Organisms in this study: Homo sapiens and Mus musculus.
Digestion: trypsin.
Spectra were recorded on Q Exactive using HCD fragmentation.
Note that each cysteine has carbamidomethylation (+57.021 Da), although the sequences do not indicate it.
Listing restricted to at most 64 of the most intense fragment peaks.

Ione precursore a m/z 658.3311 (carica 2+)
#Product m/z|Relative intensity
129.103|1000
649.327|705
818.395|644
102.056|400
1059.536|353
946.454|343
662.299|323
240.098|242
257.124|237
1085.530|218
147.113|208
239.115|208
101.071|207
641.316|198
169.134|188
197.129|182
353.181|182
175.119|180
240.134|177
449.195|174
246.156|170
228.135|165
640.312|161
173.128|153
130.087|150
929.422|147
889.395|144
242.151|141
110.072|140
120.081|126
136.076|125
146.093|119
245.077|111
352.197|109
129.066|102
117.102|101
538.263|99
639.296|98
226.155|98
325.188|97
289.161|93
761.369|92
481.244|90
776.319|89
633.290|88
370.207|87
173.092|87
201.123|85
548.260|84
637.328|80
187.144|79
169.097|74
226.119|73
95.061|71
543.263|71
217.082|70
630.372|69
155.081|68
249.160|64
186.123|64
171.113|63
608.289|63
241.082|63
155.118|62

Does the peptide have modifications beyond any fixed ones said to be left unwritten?
No modification to report.

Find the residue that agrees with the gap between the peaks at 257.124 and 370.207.
Spacing 113.083 -> leucine or isoleucine (L/I), residue mass 113.084.

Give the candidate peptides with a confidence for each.
QQLQGVNVCGGR
Reliability: 99%

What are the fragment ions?
mz,ion
175.119,y1
289.161,y3
449.195,y4
548.260,y5
662.299,y6
761.369,y7
818.395,y8
946.454,y9
1059.536,y10
257.124,b2
370.207,b3
929.422,y9-NH3
239.115,b2-H2O
240.098,b2-NH3
352.197,b3-H2O
353.181,b3-NH3
481.244,b4-NH3
538.263,b5-NH3
637.328,b6-NH3
101.071,a1
649.327,precursor-H2O 2+
242.151,internal QL

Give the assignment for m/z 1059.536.
What appears at m/z 1059.536 is y10, namely the last 10 residues (LQGVNVCGGR), charge 1+.

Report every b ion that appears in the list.
b2 and b3.